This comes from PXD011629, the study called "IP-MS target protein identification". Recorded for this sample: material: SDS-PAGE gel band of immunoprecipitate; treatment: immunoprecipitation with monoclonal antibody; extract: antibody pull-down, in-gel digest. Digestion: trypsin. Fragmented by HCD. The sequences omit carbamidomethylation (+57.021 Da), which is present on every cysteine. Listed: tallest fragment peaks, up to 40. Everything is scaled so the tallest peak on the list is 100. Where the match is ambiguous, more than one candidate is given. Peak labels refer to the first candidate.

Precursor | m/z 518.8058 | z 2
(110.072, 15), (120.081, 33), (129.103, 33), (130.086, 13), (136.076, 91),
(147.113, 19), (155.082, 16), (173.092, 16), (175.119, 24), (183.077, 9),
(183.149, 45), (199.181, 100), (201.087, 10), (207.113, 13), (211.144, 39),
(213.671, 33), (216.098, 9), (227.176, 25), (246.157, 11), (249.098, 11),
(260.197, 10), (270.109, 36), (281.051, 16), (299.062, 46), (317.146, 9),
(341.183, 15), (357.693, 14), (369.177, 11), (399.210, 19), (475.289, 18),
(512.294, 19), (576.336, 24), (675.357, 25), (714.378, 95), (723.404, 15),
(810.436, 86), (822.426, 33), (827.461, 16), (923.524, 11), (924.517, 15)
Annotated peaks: 147.113 y1 +K, 260.197 y2 +L, 475.289 y4 +SQ, 576.336 y5 +T, 723.404 y6 +F, 810.436 y7 +S, 923.524 y8 +L, 227.176 b2 +LL, 129.103 y1-H2O, 130.086 y1-NH3, 199.181 a2, 317.146 internal-TSQ, 120.081 F immonium
Leading candidate: LLSFTSQLK
Estimated confidence: 0.99
Bonds covered: 7 of 8
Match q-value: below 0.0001
Precursor neutral mass: 1035.597 Da
Order not fixed by the main ion series: S6-Q7